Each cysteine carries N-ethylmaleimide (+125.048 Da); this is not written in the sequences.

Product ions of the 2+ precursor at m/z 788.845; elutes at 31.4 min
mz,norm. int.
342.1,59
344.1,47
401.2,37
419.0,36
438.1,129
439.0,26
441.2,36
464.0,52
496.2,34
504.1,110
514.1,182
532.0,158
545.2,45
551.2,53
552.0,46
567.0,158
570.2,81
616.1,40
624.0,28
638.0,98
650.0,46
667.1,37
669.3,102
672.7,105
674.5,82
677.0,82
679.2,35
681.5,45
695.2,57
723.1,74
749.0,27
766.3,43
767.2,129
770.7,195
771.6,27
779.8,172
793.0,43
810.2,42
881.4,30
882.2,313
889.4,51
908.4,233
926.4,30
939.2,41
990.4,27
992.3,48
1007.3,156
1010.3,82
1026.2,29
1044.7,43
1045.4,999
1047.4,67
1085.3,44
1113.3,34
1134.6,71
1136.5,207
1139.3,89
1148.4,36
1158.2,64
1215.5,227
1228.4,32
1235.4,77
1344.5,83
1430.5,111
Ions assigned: b(3)-H2O at 344.1, b(4)-H2O at 401.2, b(4) at 419.0, y(3) at 438.1, y(3) M+1 at 439.0, a(5) at 504.1, b(5)-H2O or y(8)-H2O(2+) at 514.1, b(5) at 532.0, y(4) at 567.0, y(5) at 638.0, y(11)(2+) at 672.7, b(6) at 695.2, y(6) at 767.2, precursor-H2O(2+) at 779.8, b(7) at 810.2, y(7) at 882.2, b(8) at 939.2, b(9)-H2O at 992.3, b(9) at 1010.3, y(8) at 1045.4, b(10) at 1139.3, y(10) at 1215.5, y(11) at 1344.5, b(12) at 1430.5
Top hit: MTEGIYDEAEYQK (prob. 0.99)
Molecular formula: C68H101N15O26S | Theoretical neutral mass: 1575.6763 Da | Explained intensity: 58% | Backbone bonds with an ion: 10 of 12 | Measured neutral mass: 1575.675 Da | Stretches of unproven order: M1-T2, Y11-Q12

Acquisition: For digestion, trypsin was used. The mass spectrometer used was Orbitrap Fusion Lumos, with CID as the fragmentation method. Low-resolution MS/MS; allow 0.5 m/z on fragment masses.